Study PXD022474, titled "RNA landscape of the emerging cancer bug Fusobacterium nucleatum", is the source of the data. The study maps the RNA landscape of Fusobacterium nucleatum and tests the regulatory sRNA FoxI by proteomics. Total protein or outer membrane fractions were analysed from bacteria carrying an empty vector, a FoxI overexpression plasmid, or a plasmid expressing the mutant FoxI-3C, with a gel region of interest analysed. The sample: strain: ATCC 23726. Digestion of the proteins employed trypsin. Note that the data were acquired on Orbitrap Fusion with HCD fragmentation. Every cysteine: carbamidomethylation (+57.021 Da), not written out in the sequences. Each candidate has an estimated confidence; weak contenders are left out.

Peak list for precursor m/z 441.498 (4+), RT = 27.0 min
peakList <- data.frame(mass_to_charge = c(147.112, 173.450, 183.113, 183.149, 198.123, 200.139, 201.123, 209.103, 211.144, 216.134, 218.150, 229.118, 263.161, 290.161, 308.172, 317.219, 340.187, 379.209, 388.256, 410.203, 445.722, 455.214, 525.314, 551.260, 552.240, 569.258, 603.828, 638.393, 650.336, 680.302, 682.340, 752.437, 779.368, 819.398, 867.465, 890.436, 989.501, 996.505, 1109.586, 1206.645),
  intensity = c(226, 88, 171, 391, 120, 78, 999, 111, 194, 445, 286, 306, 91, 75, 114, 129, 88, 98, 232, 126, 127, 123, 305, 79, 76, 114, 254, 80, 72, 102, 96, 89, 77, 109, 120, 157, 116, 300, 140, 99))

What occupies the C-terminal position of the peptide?
Lysine, written K.

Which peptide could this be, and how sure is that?
IDLSKPLEDNIHAVAK
Assignment confidence: almost certain

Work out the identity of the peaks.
[(201.123, "a2"), (216.134, "int. SK"), (183.149, "int. PL-CO"), (229.118, "b2"), (525.314, "y5"), (996.505, "y9"), (218.150, "y2"), (603.828, "y11++"), (388.256, "y4"), (147.112, "y1"), (211.144, "int. PL"), (1109.586, "y10"), (317.219, "y3"), (455.214, "int. PLED"), (198.123, "int. SK-H2O"), (867.465, "y8"), (308.172, "int. HAV"), (569.258, "int. PLEDN"), (209.103, "int. HA"), (1206.645, "y11"), (379.209, "int. HAVA"), (682.340, "int. PLEDNI"), (263.161, "y5++"), (752.437, "y7"), (340.187, "int. PLE"), (638.393, "y6"), (200.139, "y2-H2O")]